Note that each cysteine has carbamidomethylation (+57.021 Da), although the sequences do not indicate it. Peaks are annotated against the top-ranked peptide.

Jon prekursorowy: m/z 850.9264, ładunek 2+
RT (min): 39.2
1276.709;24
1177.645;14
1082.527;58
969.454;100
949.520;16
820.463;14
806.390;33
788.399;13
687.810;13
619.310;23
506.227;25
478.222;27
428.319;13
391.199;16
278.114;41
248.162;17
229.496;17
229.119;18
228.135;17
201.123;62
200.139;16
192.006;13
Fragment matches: 248.162 -> y2 +TK; 478.222 -> y4 +DD; 806.390 -> y7 +TNL; 969.454 -> y8 +Y; 1082.527 -> y9 +L; 229.119 -> b2 +DL; 506.227 -> b4 +YN; 619.310 -> b5 +L; 201.123 -> a2; 200.139 -> int. NL-CO; 228.135 -> int. NL; 278.114 -> int. YN; 391.199 -> int. LYN
Sequence: DLYNLLYTNLDDTK (99%)
Mods: none; Molecular formula: C76H117N17O27; Mass error: +4.6 ppm; Intensity explained: 77%; Measured neutral mass: 1699.838 Da

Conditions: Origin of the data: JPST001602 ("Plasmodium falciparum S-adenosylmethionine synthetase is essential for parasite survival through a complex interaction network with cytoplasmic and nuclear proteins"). Recorded for this sample: organism: Plasmodium falciparum; strain: NF54; extract: streptavidin pull-down of biotinylated proteins; method: nanoLC-MS/MS Orbitrap Exploris 480 DDA positive mode. Enzyme: trypsin. Peptide fragmentation: HCD.